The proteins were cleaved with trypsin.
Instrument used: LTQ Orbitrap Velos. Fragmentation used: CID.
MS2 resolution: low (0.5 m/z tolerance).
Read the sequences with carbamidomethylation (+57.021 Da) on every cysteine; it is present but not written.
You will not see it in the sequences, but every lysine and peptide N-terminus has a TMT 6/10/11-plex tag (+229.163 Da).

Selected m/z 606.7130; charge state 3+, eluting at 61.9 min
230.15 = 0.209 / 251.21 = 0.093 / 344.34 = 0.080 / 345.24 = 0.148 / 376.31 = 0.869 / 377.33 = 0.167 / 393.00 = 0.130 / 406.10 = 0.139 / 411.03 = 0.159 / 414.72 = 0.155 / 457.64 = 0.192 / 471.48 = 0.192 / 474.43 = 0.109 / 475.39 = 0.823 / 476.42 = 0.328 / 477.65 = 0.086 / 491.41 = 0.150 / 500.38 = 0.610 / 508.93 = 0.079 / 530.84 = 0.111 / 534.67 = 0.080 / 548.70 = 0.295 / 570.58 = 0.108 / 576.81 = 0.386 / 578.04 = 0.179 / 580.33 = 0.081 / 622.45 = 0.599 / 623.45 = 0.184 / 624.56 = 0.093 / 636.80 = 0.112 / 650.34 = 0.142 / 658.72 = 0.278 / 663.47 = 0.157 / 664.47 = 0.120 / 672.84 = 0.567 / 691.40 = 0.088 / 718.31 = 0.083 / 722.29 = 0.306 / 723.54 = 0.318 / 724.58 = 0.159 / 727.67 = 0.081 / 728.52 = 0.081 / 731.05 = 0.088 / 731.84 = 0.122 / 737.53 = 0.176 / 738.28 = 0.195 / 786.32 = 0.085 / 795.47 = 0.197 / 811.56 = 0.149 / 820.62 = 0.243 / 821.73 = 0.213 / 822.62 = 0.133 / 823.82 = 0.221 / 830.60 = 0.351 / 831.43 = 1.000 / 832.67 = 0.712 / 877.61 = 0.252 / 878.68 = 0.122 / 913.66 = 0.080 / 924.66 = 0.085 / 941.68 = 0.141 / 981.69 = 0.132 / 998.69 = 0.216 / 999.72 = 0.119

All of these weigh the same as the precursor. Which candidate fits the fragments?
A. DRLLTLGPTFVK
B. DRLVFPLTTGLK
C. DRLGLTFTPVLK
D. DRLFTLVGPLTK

A
How many b and y ions match? 18 for A, 6 for B, 7 for C and 7 for D.

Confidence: 0.99
Peak labels:
y1: 376.31
y2: 475.39
y3: 622.45
b10^2+: 672.84
y2 iso1: 476.42
y4: 723.54
b11^2+: 722.29
b8^2+: 548.70
y6: 877.61
y5: 820.62
b7: 998.69
b6^2+: 471.48
y3 iso1: 623.45
y11^2+: 737.53
y1 iso1: 377.33
y5^2+: 411.03
y4 iso1: 724.58
b10-H2O^2+: 663.47
b5-NH3: 811.56
b1: 345.24
b6: 941.68
y6 iso1: 878.68
b7 iso1: 999.72
b2^2+: 251.21